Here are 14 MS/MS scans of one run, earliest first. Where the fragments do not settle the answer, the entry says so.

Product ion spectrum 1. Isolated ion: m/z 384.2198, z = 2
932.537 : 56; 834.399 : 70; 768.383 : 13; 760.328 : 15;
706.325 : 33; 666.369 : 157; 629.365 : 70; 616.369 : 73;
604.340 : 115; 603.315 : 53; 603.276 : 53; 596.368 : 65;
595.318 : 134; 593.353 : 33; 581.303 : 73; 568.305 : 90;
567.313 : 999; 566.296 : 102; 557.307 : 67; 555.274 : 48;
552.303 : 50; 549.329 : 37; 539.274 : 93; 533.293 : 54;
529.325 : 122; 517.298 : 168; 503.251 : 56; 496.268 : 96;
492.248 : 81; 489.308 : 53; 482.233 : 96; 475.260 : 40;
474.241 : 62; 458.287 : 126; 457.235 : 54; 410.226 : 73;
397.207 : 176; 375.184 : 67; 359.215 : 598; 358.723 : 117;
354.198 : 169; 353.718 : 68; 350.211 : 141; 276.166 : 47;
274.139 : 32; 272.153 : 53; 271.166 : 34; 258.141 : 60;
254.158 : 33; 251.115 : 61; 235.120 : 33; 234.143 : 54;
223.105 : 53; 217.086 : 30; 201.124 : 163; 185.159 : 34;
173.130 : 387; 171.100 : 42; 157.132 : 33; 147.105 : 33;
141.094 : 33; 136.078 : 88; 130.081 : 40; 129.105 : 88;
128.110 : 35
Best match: TVAVYSK 85%
Calculated mass: 766.4225 Da
Order taken from the database: S6-K7
Peak labels:
* 136.078 = Imm-Y
* 173.130 = a(2)+
* 201.124 = b(2)+
* 234.143 = y(2)+
* 397.207 = y(3)+
* 496.268 = y(4)+
* 567.313 = y(5)+
* 603.315 = b(6)-H2O+
* 666.369 = y(6)+

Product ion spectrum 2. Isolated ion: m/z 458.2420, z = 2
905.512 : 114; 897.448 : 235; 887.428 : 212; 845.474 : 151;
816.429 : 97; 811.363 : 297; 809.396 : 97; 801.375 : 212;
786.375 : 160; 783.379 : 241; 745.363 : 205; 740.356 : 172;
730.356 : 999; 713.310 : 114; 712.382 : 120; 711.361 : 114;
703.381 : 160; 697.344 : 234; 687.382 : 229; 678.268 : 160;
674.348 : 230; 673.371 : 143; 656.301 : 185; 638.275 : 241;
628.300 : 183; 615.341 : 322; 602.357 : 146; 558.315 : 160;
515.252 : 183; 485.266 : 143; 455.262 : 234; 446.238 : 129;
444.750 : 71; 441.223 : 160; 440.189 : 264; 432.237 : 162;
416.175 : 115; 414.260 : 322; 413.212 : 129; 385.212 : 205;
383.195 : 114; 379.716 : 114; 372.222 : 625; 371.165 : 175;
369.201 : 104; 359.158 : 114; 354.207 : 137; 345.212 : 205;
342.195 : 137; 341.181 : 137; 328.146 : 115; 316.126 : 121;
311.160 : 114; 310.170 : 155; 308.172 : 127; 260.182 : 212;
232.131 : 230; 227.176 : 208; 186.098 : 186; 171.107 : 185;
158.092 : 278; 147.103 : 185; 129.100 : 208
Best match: no peptide assigned

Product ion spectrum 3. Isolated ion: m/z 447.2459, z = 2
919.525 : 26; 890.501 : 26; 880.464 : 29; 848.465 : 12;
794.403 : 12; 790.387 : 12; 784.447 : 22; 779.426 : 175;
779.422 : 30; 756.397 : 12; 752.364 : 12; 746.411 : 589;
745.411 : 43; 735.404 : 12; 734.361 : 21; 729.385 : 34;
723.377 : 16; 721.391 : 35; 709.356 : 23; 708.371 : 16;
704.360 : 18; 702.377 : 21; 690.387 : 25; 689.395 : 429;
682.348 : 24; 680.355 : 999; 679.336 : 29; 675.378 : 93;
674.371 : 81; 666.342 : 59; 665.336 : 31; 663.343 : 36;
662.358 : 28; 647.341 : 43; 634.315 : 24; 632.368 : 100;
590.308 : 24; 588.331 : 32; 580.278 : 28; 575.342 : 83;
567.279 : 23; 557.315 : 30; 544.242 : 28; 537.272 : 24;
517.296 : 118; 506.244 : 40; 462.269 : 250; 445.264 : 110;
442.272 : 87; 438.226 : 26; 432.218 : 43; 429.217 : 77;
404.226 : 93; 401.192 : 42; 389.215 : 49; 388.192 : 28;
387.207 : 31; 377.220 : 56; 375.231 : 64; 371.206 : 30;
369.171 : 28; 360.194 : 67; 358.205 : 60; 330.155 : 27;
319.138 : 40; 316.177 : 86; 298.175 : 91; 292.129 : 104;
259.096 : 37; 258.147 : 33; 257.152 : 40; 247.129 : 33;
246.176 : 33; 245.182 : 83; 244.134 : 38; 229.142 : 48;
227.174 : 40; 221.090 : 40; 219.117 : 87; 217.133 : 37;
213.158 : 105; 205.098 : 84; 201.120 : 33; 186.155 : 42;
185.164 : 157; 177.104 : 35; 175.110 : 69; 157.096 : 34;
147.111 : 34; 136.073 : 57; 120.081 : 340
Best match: FGGGLSTVR 90%
Calculated mass: 892.4767 Da
Order taken from the database: T7-R9
Peak labels:
* 120.081 = Imm-F
* 177.104 = a(2)+
* 205.098 = b(2)+
* 319.138 = b(4)+
* 358.205 = y(3)-NH3+
* 375.231 = y(3)+
* 404.226 = a(5)+
* 432.218 = b(5)+
* 462.269 = y(4)+
* 575.342 = y(5)+
* 632.368 = y(6)+
* 689.395 = y(7)+
* 729.385 = y(8)-NH3+
* 746.411 = y(8)+

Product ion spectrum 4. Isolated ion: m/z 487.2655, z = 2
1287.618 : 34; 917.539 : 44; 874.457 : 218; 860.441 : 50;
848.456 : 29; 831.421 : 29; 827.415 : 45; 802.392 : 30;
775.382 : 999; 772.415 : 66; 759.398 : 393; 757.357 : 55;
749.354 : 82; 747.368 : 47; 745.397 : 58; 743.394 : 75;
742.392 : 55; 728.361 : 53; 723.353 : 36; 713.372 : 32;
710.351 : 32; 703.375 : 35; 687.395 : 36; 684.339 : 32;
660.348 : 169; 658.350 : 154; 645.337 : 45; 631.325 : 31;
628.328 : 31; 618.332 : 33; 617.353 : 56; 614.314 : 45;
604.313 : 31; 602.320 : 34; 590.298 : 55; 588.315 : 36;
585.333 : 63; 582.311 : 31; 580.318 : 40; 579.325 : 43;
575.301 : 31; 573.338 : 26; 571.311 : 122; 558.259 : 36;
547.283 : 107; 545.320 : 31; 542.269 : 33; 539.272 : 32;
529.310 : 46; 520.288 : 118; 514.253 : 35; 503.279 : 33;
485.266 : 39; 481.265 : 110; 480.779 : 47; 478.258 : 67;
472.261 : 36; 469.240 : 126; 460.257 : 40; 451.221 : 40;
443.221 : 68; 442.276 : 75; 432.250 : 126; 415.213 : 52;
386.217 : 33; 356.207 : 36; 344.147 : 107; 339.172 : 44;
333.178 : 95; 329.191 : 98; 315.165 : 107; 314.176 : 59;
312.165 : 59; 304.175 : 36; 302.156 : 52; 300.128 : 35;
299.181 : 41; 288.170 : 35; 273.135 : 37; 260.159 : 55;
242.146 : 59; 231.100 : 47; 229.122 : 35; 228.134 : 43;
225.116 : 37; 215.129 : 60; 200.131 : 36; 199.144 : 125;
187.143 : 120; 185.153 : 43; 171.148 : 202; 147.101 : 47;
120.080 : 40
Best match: VVDLDVEGK 45%; or VVDIDVEGK 45%
Peak labels (top candidate):
* 171.148 = a(2)+
* 199.144 = b(2)+
* 314.176 = b(3)+
* 315.165 = y(3)-H2O+
* 333.178 = y(3)+
* 344.147 = DLD internal
* 415.213 = y(4)-NH3+
* 432.250 = y(4)+
* 478.258 = precursor-H2O++
* 547.283 = y(5)+
* 660.348 = y(6)+
* 775.382 = y(7)+
* 827.415 = b(8)+
* 874.457 = y(8)+

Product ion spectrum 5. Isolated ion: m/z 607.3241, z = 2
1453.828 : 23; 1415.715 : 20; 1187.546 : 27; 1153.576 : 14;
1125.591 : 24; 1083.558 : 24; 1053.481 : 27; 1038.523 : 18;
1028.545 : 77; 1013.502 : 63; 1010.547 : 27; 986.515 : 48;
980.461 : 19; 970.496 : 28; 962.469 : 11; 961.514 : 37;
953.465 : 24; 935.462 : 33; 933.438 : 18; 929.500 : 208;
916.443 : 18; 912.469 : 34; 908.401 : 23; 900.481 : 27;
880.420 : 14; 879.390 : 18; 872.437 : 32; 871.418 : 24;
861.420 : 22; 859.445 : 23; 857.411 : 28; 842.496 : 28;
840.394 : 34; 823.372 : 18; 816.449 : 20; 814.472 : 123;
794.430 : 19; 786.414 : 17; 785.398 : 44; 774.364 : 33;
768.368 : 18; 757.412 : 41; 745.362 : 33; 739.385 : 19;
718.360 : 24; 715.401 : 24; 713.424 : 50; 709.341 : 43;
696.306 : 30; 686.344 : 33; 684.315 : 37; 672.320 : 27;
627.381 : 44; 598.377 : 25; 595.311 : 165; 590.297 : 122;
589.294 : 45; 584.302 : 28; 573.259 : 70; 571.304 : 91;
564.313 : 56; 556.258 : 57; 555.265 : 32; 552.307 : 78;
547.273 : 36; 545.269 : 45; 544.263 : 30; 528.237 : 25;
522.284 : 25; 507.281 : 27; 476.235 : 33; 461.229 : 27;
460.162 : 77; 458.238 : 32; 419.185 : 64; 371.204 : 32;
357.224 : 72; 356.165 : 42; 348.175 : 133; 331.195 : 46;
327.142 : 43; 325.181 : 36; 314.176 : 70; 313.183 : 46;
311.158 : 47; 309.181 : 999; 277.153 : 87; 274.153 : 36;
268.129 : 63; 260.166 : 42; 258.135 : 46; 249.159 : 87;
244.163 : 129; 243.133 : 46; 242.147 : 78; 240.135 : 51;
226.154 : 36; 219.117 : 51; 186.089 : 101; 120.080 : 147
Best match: ANVDTDQIIPK 85%
Calculated mass: 1212.6350 Da
Order taken from the database: A1-N2, D6-I8, P10-K11
Peak labels:
* 186.089 = b(2)+
* 226.154 = y(2)-H2O+
* 244.163 = y(2)+
* 268.129 = b(3)-NH3+
* 713.424 = y(6)+
* 814.472 = y(7)+
* 840.394 = b(8)-NH3+
* 857.411 = b(8)+
* 912.469 = y(8)-NH3+
* 929.500 = y(8)+
* 953.465 = b(9)-NH3+
* 970.496 = b(9)+
* 1010.547 = y(9)-H2O+
* 1125.591 = y(10)-NH3+

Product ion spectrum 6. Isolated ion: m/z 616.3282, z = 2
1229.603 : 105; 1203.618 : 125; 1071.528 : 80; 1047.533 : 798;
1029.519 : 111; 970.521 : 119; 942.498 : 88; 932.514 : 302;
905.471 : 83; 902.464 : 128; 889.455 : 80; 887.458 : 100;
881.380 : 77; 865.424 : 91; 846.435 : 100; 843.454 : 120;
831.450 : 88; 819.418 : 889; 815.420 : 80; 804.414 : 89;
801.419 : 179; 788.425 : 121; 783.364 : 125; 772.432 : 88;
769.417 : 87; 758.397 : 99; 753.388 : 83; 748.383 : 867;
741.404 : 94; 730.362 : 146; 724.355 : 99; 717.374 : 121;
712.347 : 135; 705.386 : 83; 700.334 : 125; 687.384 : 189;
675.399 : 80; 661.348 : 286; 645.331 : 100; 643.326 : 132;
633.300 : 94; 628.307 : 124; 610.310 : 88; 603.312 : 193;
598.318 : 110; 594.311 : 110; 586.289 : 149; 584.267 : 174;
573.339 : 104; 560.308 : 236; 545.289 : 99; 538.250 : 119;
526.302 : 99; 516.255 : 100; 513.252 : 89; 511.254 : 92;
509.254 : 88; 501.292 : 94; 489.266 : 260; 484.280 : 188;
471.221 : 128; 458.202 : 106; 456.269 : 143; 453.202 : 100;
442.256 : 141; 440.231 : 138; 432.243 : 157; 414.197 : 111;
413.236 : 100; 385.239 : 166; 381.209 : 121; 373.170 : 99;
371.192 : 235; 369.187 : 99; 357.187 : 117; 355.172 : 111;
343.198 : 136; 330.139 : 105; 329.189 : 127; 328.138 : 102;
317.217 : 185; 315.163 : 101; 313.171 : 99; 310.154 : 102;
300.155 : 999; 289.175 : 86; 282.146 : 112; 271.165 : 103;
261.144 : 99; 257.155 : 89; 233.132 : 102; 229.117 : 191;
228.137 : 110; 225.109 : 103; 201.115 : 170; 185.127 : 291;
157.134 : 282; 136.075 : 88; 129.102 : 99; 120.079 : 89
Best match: no confident match

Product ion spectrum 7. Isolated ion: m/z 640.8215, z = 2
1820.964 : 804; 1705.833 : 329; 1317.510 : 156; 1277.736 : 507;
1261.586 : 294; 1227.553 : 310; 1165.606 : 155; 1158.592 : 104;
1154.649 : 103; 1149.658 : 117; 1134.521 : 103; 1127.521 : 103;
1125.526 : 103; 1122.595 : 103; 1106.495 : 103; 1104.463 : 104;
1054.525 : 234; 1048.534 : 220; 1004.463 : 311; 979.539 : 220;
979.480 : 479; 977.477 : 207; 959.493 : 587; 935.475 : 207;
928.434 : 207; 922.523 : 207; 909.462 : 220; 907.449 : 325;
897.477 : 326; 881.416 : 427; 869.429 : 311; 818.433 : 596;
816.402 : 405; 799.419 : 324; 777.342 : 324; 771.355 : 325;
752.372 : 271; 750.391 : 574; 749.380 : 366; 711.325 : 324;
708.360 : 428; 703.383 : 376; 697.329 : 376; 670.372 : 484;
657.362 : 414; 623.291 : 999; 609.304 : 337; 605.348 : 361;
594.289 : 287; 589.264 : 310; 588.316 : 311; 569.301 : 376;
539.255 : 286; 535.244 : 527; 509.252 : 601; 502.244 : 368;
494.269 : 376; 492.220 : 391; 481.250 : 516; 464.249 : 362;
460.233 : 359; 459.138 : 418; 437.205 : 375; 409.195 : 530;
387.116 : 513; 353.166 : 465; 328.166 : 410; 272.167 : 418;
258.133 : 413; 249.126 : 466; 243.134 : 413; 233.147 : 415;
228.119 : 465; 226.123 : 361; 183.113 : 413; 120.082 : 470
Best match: unassigned

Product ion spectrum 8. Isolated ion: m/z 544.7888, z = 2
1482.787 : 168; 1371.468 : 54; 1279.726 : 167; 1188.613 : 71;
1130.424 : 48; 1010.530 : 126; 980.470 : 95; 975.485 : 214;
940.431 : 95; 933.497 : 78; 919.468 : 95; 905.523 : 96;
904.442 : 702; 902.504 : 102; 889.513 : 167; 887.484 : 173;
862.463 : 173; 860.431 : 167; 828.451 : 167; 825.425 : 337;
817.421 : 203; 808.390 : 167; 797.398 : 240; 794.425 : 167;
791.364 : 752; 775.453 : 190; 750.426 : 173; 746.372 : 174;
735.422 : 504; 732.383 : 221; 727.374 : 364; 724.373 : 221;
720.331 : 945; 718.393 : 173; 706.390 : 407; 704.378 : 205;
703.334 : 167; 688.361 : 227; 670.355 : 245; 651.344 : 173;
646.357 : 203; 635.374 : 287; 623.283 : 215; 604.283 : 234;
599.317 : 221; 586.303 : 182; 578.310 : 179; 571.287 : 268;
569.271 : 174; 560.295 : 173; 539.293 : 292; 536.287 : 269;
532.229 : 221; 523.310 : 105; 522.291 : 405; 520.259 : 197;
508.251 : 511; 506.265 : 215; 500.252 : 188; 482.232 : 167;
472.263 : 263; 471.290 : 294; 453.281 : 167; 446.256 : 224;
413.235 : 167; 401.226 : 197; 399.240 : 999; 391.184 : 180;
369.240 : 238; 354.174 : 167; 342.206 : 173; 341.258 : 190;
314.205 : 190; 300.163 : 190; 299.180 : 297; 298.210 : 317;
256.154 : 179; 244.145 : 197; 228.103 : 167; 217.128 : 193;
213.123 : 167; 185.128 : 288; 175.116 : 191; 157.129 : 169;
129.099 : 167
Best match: LALAPDFADR 95%
Calculated mass: 1087.5662 Da
Order taken from the database: F7-D9
Peak labels:
* 175.116 = y(1)+
* 185.128 = b(2)+
* 298.210 = b(3)+
* 508.251 = y(4)+
* 536.287 = precursor-NH3++
* 623.283 = y(5)+
* 720.331 = y(6)+
* 791.364 = y(7)+
* 904.442 = y(8)+
* 975.485 = y(9)+

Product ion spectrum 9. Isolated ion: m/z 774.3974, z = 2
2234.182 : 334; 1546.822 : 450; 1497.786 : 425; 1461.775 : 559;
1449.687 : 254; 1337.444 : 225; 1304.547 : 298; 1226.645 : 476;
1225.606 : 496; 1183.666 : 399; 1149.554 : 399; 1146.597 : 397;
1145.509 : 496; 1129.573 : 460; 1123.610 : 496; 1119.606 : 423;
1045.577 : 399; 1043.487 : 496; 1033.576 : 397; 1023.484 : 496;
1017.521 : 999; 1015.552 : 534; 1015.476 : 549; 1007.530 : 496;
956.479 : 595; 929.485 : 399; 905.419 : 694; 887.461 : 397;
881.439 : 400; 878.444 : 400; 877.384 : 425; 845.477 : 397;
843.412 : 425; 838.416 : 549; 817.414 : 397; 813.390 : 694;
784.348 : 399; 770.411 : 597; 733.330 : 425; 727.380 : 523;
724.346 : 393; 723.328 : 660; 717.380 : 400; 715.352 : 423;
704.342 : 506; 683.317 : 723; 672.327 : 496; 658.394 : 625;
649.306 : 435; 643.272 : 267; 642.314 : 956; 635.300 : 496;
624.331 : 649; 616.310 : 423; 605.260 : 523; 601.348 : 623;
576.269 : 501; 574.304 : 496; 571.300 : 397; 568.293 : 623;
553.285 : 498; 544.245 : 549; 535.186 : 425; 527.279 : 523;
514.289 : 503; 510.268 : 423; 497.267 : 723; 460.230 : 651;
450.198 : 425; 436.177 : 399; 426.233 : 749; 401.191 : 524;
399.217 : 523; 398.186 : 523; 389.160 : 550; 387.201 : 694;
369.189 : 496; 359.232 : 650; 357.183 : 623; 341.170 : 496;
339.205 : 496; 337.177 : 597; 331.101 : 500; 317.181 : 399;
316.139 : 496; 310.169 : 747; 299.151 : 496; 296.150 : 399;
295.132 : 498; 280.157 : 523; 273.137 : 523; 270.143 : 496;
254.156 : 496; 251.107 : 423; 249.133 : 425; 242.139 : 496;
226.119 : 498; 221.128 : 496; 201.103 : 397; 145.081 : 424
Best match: unknown

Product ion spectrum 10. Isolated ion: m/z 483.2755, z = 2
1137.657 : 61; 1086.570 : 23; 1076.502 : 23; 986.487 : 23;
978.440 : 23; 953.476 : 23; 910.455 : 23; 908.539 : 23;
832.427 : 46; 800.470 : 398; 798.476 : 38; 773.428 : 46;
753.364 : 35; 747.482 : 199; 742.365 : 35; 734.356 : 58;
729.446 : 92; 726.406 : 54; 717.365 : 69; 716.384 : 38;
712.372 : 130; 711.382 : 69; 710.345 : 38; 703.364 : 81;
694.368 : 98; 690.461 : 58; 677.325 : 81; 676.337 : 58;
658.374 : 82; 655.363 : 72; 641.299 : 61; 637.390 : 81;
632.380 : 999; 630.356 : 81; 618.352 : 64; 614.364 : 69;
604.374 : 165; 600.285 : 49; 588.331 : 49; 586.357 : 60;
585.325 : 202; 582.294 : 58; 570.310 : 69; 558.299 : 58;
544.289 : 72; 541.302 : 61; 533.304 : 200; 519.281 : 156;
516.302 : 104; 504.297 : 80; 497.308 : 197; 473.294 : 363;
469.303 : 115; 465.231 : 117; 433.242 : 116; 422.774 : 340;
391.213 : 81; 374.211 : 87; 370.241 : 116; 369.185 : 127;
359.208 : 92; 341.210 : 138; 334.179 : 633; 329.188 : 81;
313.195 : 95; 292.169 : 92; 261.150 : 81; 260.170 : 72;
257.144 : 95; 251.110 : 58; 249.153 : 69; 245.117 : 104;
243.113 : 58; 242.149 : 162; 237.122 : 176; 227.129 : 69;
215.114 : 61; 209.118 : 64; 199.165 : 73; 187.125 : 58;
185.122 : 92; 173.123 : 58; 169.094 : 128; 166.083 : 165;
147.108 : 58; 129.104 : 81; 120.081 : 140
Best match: YKGAIVPAF 65%
Peak labels:
* 120.081 = Imm-F
* 166.083 = y(1)+
* 237.122 = y(2)+
* 242.149 = GAI internal
* 292.169 = b(2)+
* 334.179 = y(3)+
* 433.242 = y(4)+
* 533.304 = b(5)+
* 614.364 = b(6)-H2O+
* 632.380 = b(6)+
* 800.470 = b(8)+

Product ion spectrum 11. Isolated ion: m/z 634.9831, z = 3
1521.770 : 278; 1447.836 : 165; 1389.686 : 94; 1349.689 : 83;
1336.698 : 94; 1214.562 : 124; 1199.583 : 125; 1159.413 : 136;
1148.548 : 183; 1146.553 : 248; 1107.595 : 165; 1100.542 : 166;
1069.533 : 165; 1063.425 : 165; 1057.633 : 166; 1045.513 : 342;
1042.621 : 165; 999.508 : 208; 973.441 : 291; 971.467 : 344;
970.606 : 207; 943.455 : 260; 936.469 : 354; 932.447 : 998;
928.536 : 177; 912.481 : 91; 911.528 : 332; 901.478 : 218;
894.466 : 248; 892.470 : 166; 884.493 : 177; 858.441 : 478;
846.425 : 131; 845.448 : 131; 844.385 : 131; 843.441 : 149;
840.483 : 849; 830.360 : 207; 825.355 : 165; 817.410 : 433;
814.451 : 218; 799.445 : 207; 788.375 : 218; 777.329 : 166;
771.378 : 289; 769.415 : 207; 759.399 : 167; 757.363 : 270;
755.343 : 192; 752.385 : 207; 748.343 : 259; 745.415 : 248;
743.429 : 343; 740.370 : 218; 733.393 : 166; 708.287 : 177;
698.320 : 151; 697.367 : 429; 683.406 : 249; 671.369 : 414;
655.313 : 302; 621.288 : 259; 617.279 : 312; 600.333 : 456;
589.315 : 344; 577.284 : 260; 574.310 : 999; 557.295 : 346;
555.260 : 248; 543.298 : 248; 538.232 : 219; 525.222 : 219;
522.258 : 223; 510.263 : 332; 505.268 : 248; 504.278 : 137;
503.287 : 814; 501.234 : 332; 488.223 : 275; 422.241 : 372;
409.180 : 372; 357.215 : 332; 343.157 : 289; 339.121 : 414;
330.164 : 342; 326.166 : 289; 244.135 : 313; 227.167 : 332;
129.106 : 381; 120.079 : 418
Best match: NGNDLDKTIDGWAGEVAK 65%
Peak labels:
* 503.287 = y(5)+
* 557.295 = y(6)-NH3+
* 574.310 = y(6)+
* 817.410 = y(8)+
* 932.447 = y(9)+
* 971.467 = b(9)+
* 1045.513 = y(10)+
* 1146.553 = y(11)+
* 1389.686 = y(13)+

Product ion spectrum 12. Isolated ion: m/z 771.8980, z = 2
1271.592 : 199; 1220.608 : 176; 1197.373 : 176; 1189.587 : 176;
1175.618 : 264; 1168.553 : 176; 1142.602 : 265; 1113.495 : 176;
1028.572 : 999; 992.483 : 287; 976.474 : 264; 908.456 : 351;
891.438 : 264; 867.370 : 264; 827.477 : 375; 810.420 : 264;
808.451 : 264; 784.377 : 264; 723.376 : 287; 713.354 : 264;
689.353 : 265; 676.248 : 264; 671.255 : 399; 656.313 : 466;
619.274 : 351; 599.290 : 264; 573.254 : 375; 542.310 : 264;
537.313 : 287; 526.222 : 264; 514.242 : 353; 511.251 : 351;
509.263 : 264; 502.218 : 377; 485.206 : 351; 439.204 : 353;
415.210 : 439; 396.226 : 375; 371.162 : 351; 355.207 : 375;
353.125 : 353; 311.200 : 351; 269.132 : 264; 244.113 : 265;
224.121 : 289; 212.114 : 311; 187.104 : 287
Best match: none found

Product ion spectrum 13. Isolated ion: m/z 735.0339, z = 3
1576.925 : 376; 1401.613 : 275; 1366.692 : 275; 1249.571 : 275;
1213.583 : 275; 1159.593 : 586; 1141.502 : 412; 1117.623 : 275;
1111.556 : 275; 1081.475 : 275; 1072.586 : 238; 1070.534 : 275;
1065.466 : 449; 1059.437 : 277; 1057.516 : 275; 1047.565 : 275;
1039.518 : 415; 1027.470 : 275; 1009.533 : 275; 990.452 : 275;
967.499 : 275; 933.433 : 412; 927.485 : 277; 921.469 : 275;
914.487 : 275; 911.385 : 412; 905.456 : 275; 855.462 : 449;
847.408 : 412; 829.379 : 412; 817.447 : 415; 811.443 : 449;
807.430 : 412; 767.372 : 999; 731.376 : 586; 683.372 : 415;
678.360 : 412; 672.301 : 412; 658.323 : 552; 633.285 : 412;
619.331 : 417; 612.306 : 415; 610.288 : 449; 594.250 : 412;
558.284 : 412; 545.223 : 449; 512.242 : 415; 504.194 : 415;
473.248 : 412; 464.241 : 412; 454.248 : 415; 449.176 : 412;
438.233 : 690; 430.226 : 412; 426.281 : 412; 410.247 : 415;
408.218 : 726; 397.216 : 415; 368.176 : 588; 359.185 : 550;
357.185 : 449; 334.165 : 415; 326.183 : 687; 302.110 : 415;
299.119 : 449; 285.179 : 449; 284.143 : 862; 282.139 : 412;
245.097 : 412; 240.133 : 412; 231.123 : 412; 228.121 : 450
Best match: no reliable match

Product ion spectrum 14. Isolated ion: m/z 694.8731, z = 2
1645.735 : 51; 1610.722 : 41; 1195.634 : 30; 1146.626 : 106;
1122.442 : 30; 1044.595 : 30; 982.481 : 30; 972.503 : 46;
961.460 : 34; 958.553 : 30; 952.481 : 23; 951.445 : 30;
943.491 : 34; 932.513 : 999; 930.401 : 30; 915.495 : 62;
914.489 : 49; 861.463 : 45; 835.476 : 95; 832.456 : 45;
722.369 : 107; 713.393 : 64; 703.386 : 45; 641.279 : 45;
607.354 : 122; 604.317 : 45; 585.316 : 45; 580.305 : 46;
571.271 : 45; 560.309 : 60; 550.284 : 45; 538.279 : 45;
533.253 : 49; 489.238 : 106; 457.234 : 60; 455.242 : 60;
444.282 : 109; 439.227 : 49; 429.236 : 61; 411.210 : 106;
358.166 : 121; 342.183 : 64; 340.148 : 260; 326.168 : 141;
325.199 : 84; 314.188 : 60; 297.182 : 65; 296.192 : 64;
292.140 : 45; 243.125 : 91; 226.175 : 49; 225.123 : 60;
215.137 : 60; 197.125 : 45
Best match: ELDVPLDYVLGR 95%
Calculated mass: 1387.7347 Da
Order taken from the database: E1-L2, Y8-R12
Peak labels:
* 215.137 = a(2)+
* 225.123 = b(2)-H2O+
* 340.148 = b(3)-H2O+
* 358.166 = b(3)+
* 429.236 = a(4)+
* 439.227 = b(4)-H2O+
* 457.234 = b(4)+
* 489.238 = PLDY internal
* 607.354 = y(5)+
* 722.369 = y(6)+
* 835.476 = y(7)+
* 915.495 = y(8)-NH3+
* 932.513 = y(8)+
* 1146.626 = y(10)+

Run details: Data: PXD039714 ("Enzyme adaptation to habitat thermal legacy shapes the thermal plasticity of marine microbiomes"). Sample details: organism: marine sediment microbial community; material: marine sediment proteome. Protease: trypsin. MS used: TripleTOF 5600.